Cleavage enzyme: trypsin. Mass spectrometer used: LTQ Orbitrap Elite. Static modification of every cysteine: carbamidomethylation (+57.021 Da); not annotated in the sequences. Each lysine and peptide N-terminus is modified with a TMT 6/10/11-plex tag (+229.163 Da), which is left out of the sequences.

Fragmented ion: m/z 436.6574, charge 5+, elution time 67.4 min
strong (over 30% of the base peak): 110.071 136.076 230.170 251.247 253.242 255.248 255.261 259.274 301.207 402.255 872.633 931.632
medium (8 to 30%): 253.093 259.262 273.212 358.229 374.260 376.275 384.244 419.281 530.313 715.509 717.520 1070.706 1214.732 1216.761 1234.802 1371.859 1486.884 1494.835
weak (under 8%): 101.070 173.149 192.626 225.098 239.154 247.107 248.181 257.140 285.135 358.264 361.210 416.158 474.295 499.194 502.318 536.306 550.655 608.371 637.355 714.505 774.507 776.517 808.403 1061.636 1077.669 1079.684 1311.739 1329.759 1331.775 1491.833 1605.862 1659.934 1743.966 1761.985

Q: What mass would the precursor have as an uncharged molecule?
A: Subtract 1.00728 from the m/z and multiply the result by 5: 2178.251 Da.

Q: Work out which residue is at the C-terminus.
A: The residue is lysine (K).

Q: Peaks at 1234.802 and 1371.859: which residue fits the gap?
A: The two peaks differ by 137.057; this matches histidine (H), residue mass 137.059.

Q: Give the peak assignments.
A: 376.275 y1, 931.632 y4, 1234.802 y6, 1371.859 y7, 1486.884 y8, 550.655 y9(3+), 301.207 b1, 402.255 b2, 530.313 b3, 808.403 b5, 358.264 y1-H2O, 1070.706 y5-NH3, 384.244 b2-H2O, 273.212 a1, 374.260 a2, 502.318 a3, 416.158 int(YDH), 101.070 immonium Q, 110.071 immonium H, 136.076 immonium Y, 230.170 whole tag

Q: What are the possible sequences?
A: ATQYDHFRPTKK
Probability: 0.90

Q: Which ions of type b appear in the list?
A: b1, b2, b3 and b5.